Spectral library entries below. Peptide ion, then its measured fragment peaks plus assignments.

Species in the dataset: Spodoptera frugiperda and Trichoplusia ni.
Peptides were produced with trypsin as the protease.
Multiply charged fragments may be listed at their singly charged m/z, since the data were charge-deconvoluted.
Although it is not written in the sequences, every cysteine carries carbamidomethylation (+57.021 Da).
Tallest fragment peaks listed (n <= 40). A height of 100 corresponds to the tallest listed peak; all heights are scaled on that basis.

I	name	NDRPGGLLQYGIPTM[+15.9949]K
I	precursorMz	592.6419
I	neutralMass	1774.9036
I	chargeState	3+
|Product m/z|Height [%]|Annotation|
|:-:|:-:|:-:|
|110.0714|17||
|120.0808|20||
|129.1022|22|y1-H2O|
|130.0863|8|y1-NH3|
|131.1178|7||
|136.0755|79|immonium Y|
|143.1177|9||
|147.1126|13|y1|
|199.1074|7|internal PT|
|212.1028|8|internal PGG|
|217.0815|10||
|230.1495|13|y2-CH4SO|
|242.1495|11|internal LQ|
|264.1336|8||
|294.1477|23|y2|
|297.1912|9||
|325.1876|8|internal PGGL|
|346.1417|7|internal PTM[+15.9949]|
|386.1744|15|b3|
|395.1931|10|y3|
|405.1783|10||
|410.2380|12||
|428.2501|79|y4-CH4SO|
|474.2384|28|y4-H2O|
|492.2477|91|y4|
|597.2739|26|b6|
|598.3578|12|y6-CH4SO|
|662.3530|19|y6|
|682.3613|62|b13-H2O²⁺|
|693.3307|9|b7-NH3|
|697.3670|8||
|710.3565|100|b7|
|761.4187|20|y7-CH4SO|
|795.4468|41|a8|
|823.4405|45|b8|
|825.4179|18|y7|
|923.5037|9|a9|
|924.4968|17||
|951.4978|32|b9|
|1171.5853|13|b11|
END
Confidence in the match: 0.99

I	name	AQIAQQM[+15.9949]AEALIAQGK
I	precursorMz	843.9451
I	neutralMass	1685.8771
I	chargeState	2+
|Product m/z|Height [%]|Annotation|
|:-:|:-:|:-:|
|129.1024|32|y1-H2O|
|130.0864|9|y1-NH3|
|132.0768|15||
|136.0758|13||
|147.1128|20|y1|
|175.1192|11||
|183.0765|21|b2-NH3|
|184.0711|8||
|200.1030|100|b2|
|201.1236|8||
|204.1343|22|y2|
|227.1024|12||
|229.1180|9||
|258.0545|8||
|260.1970|11||
|275.0810|18||
|298.1384|8||
|313.1855|38|b3|
|315.1641|8|y3-NH3|
|332.1934|9|y3|
|349.1716|21||
|357.1769|28||
|384.2248|8|b4|
|385.1339|8||
|390.1072|9||
|403.2302|38|y4|
|462.2556|10||
|472.2099|8||
|516.3143|15|y5|
|629.3985|8|y6|
|672.3938|29||
|700.4352|11|y7|
|757.3391|16||
|900.5206|10|y9|
|936.4857|16||
|983.5485|8|y10-CH4SO|
|1000.4850|14||
|1047.5493|8|y10|
|1387.5680|31||
|1620.9163|12||
END
Confidence in the match: 0.99

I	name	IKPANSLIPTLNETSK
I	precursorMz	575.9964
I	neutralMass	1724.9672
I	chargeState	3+
|Product m/z|Height [%]|Annotation|
|:-:|:-:|:-:|
|110.0716|32||
|120.0810|29||
|129.1024|76|y1-H2O|
|130.0864|11|y1-NH3|
|136.0757|12||
|147.1128|18|y1|
|159.1128|11||
|169.0972|11|internal PA|
|171.1129|19|internal PT-CO|
|175.1191|13||
|181.0969|10|internal PT-H2O|
|183.0554|14||
|199.1077|17|internal PT|
|234.1451|12|y2|
|244.0931|10|internal NE|
|283.1401|36|internal PAN|
|294.1811|15||
|335.1919|18|y3|
|352.1614|11||
|370.1725|23|internal PANS|
|445.2332|44|y8²⁺|
|455.2621|14||
|465.2451|19||
|466.2331|14||
|483.2570|28|internal PANSL|
|555.2777|11|internal PTLNE|
|578.2740|17|y5|
|596.3416|12|internal PANSLI|
|611.3533|26|b6|
|639.3497|17||
|679.4144|18||
|691.3624|33|y6|
|696.4399|18|a7|
|707.4157|12|b7-NH3|
|724.4368|30|b7|
|792.4081|37|y7|
|802.3940|16||
|809.4665|19||
|871.4496|22|y8-H2O|
|889.4620|100|y8|
END
Confidence in the match: 0.99